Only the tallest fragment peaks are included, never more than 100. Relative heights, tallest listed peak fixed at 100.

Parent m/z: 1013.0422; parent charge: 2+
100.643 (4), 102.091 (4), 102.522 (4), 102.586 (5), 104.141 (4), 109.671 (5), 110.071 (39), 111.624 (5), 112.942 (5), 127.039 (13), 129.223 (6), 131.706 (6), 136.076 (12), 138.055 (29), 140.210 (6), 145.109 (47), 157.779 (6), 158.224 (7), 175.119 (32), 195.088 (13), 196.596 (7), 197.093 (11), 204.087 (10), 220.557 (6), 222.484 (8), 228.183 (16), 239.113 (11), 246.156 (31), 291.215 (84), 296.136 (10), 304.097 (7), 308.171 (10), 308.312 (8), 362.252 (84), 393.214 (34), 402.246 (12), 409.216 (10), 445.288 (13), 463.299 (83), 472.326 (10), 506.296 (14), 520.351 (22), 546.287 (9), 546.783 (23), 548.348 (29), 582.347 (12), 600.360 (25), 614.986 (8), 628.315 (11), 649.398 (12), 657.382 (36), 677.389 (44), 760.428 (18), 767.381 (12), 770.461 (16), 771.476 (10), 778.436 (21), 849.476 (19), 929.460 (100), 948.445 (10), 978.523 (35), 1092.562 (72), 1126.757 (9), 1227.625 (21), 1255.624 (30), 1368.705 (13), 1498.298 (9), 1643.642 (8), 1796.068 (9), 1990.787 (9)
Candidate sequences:
  [iTRAQ4plex]-MK[iTRAQ4plex]ETAENYLGHTAK[iTRAQ4plex]: almost certain, 99%
Modifications: an iTRAQ 4-plex tag on the N-terminus, an iTRAQ 4-plex tag on K2 and an iTRAQ 4-plex tag on K14; Molecular formula: C80[13C]9H145N22[15N]3O26S; Matched intensity: 63%; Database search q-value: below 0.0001; Taxon: Mus musculus; Observed mass: 2024.070 Da; Order not shown by the fragments: M1-K2
Peak assignments: 291.215 [y1+], 362.252 [y2+], 463.299 [y3+], 600.360 [y4+], 657.382 [y5+], 770.461 [y6+], 548.348 [b2+], 677.389 [b3+], 778.436 [b4+], 849.476 [b5+], 978.523 [b6+], 1092.562 [b7+], 546.783 [b7++], 1255.624 [b8+], 628.315 [b8++], 1368.705 [b9+], 445.288 [y3-H2O+], 582.347 [y4-H2O+], 760.428 [b4-H2O+], 520.351 [a2+], 649.398 [a3+], 1227.625 [a8+], 195.088 [int GH], 239.113 [int HT], 296.136 [int GHT], 308.171 [int LGH], 402.246 [int K[iTRAQ4plex]E], 110.071 [immonium H], 136.076 [immonium Y], 145.109 [tag ion]

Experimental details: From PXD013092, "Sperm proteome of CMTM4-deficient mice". This sample is of Mus musculus origin. Enzymatic digestion was performed using trypsin. Run on Q Exactive.